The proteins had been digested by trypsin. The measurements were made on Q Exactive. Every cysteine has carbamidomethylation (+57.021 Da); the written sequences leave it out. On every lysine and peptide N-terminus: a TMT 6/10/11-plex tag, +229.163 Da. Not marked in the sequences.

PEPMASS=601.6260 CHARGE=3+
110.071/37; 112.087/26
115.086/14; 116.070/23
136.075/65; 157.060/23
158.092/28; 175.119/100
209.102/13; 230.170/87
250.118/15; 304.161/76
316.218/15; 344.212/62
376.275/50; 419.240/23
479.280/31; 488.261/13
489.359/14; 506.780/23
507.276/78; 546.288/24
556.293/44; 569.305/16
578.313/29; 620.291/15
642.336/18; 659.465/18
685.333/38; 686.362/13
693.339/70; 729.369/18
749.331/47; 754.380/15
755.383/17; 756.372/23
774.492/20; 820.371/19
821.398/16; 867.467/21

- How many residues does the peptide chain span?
  The peptide is 12 residues long.

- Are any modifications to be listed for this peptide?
  Yes, the peptide bears phosphorylation on S7.

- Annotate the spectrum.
  y1+ +R 175.12 | y2+ +E 304.16 | y4+ +LE 546.29 | b1+ +N 344.21 | b2+ +Y 507.28 | b3+ +A 578.31 | b4+ +D 693.34 | b5+ +Q 821.40 | y1-NH3+ 158.09 | y8-H3PO4++ 506.78 | b8-H2O++ 620.29 | a1+ 316.22 | a2+ 479.28 | imm. R-NH3 112.09 | imm. Y 136.08 | cleaved tag 230.17

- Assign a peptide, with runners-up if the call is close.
  - NYADQIS(+79.97)RLEER (confident)

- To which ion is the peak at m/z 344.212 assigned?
  Ion b1+ is the peak at m/z 344.212: the first residue (N), charge 1+.